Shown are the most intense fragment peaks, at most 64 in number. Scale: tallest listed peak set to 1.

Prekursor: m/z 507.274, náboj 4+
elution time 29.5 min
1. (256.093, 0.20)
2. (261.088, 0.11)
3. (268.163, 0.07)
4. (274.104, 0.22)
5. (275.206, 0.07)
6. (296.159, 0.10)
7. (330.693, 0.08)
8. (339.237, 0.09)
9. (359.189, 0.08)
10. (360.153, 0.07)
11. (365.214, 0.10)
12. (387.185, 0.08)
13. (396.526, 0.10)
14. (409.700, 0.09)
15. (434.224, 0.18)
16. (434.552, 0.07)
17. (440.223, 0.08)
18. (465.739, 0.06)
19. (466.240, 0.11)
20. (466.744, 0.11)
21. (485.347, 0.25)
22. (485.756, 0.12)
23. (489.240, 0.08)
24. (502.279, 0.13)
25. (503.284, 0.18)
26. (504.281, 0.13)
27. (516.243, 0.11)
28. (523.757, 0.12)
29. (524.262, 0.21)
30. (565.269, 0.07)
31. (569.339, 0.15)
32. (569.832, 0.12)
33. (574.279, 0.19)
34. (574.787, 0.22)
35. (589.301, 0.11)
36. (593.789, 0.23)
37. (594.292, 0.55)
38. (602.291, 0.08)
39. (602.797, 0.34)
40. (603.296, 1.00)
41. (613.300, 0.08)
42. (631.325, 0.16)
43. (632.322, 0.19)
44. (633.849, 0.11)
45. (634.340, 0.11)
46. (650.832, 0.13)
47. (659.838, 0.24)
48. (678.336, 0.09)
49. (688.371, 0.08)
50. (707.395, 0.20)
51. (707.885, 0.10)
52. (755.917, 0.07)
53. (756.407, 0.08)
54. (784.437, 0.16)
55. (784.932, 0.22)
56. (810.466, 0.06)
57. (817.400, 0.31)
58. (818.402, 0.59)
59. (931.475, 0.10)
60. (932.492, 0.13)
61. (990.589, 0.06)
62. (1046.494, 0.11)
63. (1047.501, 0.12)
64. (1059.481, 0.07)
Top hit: VMEVGPFEFYDKVPLKK (confidence 99%)
PTMs: none | Calculated monoisotopic mass: 2025.0645 Da | Observed mass: 2025.067 Da
What each peak is:
mz,ion
275.206,y2
360.153,b3
485.347,y4
504.281,y12+++
516.243,b5
569.339,y9++
613.300,b6
633.849,y10++
707.395,y11++
755.917,y12++
784.437,y13++
784.932,y13++ isotope
931.475,b16-H2O++
990.589,y8

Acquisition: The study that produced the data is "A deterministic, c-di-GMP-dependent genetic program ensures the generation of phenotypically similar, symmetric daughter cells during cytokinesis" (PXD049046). This one is from Myxococcus xanthus. Experimental condition: material: cells; treatment: biotin 100 µM and cephalexin 35 µg/ml; time: 4 h; medium: 1% CTT liquid medium; extract: streptavidin enrichment of biotinylated proteins, on-bead tryptic digest. Digestion enzyme: trypsin. The fragmentation method was HCD, and the measurements were made on Orbitrap Exploris 480.